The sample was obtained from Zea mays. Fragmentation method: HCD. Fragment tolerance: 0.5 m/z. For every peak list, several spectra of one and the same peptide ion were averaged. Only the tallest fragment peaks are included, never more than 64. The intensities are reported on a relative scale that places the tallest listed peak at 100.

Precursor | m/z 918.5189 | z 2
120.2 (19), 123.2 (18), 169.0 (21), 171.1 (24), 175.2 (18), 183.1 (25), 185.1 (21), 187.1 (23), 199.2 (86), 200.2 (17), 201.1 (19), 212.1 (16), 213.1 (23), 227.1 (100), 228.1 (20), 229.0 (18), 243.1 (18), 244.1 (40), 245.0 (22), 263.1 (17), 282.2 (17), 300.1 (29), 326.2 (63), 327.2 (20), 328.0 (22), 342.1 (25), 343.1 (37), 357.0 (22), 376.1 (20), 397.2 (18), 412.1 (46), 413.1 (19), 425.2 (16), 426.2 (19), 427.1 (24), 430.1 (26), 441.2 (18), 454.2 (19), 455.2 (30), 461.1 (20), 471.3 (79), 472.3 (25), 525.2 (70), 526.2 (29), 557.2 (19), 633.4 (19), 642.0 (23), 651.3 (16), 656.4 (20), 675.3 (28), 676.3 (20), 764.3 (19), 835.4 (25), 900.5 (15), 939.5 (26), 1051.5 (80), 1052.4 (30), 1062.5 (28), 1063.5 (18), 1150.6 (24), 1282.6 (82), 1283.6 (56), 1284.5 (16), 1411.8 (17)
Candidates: {"LLVVEPFVTYGFPNLK": "99%"}
Mods: none
Chemical formula: C91H138N18O22
Backbone bonds with an ion: 8 of 15
Order taken from the database: F7-V8, T9-Y10, G11-F12, P13-K16
Peak annotations: 120.2 (imm(F)), 199.2 (a2), 227.1 (b2), 243.1 (y2-17), 326.2 (b3), 397.2 (a4), 425.2 (b4), 454.2 (y4-17), 471.3 (y4), 472.3 (y4 isotope), 633.4 (b6-18), 642.0 (y11^2+), 651.3 (b6), 675.3 (y6), 939.5 (y8), 1282.6 (y11), 1283.6 (y11 isotope), 1411.8 (y12)